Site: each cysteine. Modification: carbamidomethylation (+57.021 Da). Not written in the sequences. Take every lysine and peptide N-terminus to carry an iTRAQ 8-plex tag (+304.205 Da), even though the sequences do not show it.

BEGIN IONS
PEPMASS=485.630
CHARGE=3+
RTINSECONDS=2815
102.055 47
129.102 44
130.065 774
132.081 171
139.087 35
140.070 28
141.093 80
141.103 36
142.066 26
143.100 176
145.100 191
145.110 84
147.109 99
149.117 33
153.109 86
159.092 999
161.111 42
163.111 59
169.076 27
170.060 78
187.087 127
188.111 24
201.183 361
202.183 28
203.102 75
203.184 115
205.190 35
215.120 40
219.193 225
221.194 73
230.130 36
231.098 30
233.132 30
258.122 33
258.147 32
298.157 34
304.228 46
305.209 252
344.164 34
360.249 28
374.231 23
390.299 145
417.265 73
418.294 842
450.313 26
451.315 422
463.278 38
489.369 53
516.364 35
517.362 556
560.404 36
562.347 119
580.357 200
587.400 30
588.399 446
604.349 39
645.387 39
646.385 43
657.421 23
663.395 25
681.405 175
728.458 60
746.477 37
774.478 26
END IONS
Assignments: 451.315 is y(1) | 580.357 is y(2) | 681.405 is y(3) | 418.294 is b(1) | 517.362 is b(2) | 588.399 is b(3) | 774.478 is b(4) | 562.347 is y(2)-H2O | 663.395 is y(3)-H2O | 390.299 is a(1) | 489.369 is a(2) | 560.404 is a(3) | 746.477 is a(4) | 203.102 is int. TE-CO | 230.130 is int. AW-CO | 231.098 is int. TE | 258.122 is int. AW | 102.055 is immonium E | 159.092 is immonium W | 305.209 is intact tag
Suggested sequence: IVAWTEK, probability 0.99
Modified residues: only the fixed ones; Calculated mass: 1453.8754 Da; Explained intensity: 55%; Cleavages seen: 6 of 6; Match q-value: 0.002; Protein's organism: Homo sapiens; Observed mass: 1453.868 Da; Order not shown by the fragments: none

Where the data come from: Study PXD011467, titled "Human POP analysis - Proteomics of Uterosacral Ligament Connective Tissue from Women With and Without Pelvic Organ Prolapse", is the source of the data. The sample was taken from Homo sapiens. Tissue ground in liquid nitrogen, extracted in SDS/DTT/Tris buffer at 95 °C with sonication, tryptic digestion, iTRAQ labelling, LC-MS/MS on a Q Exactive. The sample: material: uterosacral ligament connective tissue. Digestion: trypsin. The instrument used was Q Exactive.